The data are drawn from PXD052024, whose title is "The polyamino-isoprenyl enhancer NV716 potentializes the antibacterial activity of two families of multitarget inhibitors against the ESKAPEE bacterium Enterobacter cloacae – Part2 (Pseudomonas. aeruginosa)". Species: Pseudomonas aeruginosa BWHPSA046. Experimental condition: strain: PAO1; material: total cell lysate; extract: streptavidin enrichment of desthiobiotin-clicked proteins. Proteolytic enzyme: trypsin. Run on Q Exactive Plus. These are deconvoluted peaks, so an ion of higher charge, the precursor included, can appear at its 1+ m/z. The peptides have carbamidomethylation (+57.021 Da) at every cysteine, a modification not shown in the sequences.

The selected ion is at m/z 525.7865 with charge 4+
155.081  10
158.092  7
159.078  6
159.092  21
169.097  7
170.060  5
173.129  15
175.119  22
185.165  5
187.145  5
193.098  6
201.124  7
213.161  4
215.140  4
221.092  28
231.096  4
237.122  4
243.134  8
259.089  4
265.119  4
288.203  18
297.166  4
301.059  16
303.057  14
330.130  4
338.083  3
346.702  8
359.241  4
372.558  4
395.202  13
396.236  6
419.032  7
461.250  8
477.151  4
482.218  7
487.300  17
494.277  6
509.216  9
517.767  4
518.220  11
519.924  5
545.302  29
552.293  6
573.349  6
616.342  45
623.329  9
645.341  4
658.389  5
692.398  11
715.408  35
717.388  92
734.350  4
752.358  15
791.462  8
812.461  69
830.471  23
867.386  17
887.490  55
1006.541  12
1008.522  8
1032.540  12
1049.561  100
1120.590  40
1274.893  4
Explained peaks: {"y1 +R": 175.119, "y2 +L": 288.203, "y5 +GAE": 545.302, "y6 +L": 658.389, "y7 +G": 715.408, "y8 +P": 812.461, "b4^2": 297.166, "b5 +V": 692.398, "b5^2": 346.702, "b6 +V": 791.462, "b6^2": 396.236, "b8 +EE": 1049.561, "b9 +A": 1120.590, "y1-17": 158.092, "b8-17": 1032.540, "b9-17^2": 552.293, "int. EEA": 330.130}
Ranking:
1) RHQK(+43.01)VVEEAPAPGLGAELR - 0.85
Monoisotopic mass: 2099.1236 Da
Precursor error: -3.2 ppm
Matched intensity: 40%
Residues whose order the peaks leave open: R1-K4, P10-A11, G15-E17